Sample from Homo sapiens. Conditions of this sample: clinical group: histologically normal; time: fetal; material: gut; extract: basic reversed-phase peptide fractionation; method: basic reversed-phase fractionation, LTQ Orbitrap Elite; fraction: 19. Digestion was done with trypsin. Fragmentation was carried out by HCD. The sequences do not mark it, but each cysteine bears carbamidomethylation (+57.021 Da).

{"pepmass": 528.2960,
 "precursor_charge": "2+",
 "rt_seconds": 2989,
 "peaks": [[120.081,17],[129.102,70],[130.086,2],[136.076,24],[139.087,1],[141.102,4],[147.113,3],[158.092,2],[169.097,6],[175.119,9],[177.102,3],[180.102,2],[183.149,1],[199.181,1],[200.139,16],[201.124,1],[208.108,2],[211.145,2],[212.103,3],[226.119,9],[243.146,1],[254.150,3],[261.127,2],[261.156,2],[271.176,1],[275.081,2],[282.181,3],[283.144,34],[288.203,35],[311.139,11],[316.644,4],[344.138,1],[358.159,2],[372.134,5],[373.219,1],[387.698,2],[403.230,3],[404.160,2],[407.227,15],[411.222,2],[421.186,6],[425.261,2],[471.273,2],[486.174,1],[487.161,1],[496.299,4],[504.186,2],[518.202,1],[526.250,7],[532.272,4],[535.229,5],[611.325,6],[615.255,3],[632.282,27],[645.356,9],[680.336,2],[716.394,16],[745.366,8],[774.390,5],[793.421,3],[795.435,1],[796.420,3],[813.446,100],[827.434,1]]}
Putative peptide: [Carbamyl]-AKPALEDLR
Conf.: 99%
Modifications: carbamylation on the N-terminus
Molecular formula: C45H78N14O15
Source protein: Apolipoprotein A-I (APOA1, P02647)
Peaks accounted for:
141.10: PA-CO internal
158.09: y1-NH3
169.10: PA internal
175.12: y1
226.12: b2-NH3
243.15: b2
254.15: b5-NH3++
271.18: y2-NH3
282.18: PAL internal
288.20: y2
358.16: LED internal
403.23: y3
407.23: y7++
411.22: PALE internal
471.27: y8++
526.25: PALED internal
532.27: y4
645.36: y5
716.39: y6
795.44: y7-H2O
796.42: y7-NH3
813.45: y7
Apparently also in the isolation window: FYLPNCNK [z=2] - y1 147.11, y2 261.16, b2 311.14, y3 421.19, y4 535.23, y5 632.28, y6 745.37